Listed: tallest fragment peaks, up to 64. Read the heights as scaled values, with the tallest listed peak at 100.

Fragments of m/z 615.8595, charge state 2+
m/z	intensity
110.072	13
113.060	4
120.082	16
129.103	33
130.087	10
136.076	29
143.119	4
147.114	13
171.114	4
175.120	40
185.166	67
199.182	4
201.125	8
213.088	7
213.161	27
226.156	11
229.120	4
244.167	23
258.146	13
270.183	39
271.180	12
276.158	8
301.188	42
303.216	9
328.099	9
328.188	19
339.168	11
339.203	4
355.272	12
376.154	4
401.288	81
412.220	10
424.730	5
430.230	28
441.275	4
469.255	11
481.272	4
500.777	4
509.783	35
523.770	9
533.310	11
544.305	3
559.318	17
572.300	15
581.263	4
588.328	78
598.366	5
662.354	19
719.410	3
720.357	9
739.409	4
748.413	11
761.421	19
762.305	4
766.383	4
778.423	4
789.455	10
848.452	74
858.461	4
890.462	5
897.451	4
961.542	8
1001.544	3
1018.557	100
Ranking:
#1 IVGLSVETERK, probability 99%
Modifications: none; Chemical formula: C53H95N15O18; Calculated monoisotopic mass: 1229.6980 Da; Precursor error: +5.3 ppm; Backbone bonds with an ion: 9 of 10; Residues the ladder does not order: T8-E9
Fragment matches:
- 129.103: y1-H2O
- 130.087: y1-NH3
- 143.119: int(GL-CO)
- 147.114: y1
- 171.114: int(GL)
- 185.166: a2
- 201.125: int(LS)
- 213.161: b2
- 229.120: int(VE)
- 258.146: int(GLS)
- 270.183: b3
- 303.216: y2
- 424.730: y7(2+)
- 481.272: y8(2+)
- 500.777: y9-H2O(2+)
- 509.783: y9(2+)
- 533.310: y4
- 559.318: y10(2+)
- 662.354: y5
- 761.421: y6
- 848.452: y7
- 961.542: y8
- 1018.557: y9

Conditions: The sample was prepared from Homo sapiens. Fragmentation | HCD.